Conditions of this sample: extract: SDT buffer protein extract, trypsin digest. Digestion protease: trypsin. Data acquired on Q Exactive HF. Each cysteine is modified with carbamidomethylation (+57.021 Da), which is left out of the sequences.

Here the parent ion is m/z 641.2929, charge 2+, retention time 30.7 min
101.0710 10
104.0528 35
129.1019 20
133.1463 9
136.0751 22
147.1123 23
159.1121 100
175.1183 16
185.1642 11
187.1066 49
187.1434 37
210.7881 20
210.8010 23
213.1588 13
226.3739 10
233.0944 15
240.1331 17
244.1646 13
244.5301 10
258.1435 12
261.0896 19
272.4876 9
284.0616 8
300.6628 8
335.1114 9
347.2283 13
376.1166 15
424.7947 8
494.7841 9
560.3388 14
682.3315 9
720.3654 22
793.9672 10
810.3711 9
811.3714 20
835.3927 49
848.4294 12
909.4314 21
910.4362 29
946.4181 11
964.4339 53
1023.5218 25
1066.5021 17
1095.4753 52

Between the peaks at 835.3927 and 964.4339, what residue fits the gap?
Gap 129.0412: glutamate (E), residue mass 129.0426.

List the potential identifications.
SVMEDCGGVSIK - 0.99

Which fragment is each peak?
159.1121 a2 | 964.4339 y9 | 1095.4753 y10 | 835.3927 y8 | 187.1066 b2 | 104.0528 M immonium | 147.1123 y1 | 720.3654 y7 | 129.1019 y1-H2O | 261.0896 int. ME | 376.1166 int. MED | 233.0944 int. ME-CO | 560.3388 y6 | 347.2283 y3 | 946.4181 y9-H2O

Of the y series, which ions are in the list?
y1, y3, y6, y7, y8, y9 and y10.